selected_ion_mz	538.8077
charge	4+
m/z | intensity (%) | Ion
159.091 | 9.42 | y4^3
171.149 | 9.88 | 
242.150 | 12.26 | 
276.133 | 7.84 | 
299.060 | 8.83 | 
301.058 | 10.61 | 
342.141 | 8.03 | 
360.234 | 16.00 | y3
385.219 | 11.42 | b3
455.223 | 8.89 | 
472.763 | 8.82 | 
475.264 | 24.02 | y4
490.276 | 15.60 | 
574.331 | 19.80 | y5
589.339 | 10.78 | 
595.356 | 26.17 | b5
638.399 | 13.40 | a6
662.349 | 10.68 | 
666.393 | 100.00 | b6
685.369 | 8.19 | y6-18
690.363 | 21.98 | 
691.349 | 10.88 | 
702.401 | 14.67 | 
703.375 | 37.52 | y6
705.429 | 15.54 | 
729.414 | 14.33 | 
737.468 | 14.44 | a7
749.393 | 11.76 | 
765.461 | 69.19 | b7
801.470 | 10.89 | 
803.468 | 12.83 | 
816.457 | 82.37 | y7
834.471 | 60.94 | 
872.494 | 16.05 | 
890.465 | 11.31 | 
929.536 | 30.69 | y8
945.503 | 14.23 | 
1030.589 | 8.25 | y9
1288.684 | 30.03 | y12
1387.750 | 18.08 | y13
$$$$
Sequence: DRLPLAVVGSNTIIEVN(+0.98)GKR (prob. 99%)
Molecular formula: C93H162N28O30
Theoretical neutral mass: 2151.2012 Da
Error: +0.2 ppm
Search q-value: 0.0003
Protein: Septin-7 (SEPTIN7, Q16181)
Residues the ladder does not order: D1-L3, P4-L5, G9-N11, G18-R20

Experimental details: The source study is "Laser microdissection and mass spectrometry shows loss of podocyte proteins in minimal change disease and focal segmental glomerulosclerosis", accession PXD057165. Species: Homo sapiens. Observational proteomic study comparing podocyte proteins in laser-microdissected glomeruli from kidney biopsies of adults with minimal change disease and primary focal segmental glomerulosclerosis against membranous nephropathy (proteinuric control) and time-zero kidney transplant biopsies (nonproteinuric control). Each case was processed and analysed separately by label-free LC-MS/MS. Sample conditions: material: kidney glomeruli (laser-microdissected, FFPE biopsy); clinical group: membranous nephropathy. Digestion was done with trypsin. Analysis was carried out on Q Exactive.